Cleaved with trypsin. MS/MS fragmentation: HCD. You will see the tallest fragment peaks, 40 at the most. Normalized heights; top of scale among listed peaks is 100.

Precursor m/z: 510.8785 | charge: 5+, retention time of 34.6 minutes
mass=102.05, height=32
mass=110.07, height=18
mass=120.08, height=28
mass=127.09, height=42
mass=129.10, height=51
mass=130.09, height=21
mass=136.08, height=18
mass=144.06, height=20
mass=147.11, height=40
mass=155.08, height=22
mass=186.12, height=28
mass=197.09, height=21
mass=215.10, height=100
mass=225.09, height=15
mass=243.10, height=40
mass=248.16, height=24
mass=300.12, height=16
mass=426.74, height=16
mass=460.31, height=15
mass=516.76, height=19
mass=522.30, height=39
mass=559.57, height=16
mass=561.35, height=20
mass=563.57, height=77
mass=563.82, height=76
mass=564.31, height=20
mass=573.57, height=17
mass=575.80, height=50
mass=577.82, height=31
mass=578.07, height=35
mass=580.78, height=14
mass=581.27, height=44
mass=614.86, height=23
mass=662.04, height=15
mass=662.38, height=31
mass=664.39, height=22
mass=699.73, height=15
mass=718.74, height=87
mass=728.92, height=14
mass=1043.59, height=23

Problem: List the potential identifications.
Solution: [Acetyl]-AEGPGLNRTGVEVGKPTHFTVLTK
Assignment confidence: high

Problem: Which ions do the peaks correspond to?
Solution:
102.05	E immonium
110.07	H immonium
120.08	F immonium
127.09	internal-GP-CO
129.10	y1-H2O
130.09	y1-NH3
147.11	y1
155.08	internal-GP
186.12	internal-GK
215.10	a2
225.09	b2-H2O
243.10	b2
248.16	y2
300.12	b3
460.31	y4
522.30	y9^2
561.35	y5
614.86	y11^2
662.04	y18^3
662.38	y18^3+i
664.39	y12^2
699.73	y19^3
718.74	y20^3
728.92	y13^2
1043.59	y9